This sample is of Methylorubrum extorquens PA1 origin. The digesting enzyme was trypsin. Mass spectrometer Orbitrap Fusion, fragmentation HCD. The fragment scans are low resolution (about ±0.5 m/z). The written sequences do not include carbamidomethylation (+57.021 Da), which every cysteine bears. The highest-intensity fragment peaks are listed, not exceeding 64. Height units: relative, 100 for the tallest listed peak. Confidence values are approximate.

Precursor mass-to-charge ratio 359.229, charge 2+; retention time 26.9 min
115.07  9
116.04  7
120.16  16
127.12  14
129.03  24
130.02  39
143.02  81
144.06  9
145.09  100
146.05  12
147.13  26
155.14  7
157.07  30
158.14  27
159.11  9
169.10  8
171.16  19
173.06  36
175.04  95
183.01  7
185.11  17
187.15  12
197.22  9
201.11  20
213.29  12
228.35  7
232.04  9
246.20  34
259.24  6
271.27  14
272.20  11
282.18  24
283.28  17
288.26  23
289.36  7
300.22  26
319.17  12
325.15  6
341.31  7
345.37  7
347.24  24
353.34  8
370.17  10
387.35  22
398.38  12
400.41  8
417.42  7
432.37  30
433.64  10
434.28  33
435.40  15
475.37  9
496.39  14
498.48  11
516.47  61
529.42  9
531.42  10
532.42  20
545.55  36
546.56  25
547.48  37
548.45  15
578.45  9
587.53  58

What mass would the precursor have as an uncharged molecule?
716.443 Da, where the mass equals 2 times (m/z − 1.00728).

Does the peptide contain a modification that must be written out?
No, nothing to report.

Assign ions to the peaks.
145.09 a(2) | 147.13 y(1) | 155.14 b(2)-18 | 173.06 b(2) | 246.20 y(2) | 345.37 y(3) | 432.37 y(4) | 545.55 y(5)

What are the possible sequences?
- TALSVVK | 0.98

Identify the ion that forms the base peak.
m/z 145.09 is assigned as a(2), that is, the first 2 residues (TA), charge 1+, minus CO.

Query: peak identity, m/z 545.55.
The m/z 545.55 peak is y(5), meaning the last 5 residues (LSVVK), charge 1+.

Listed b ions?
b2.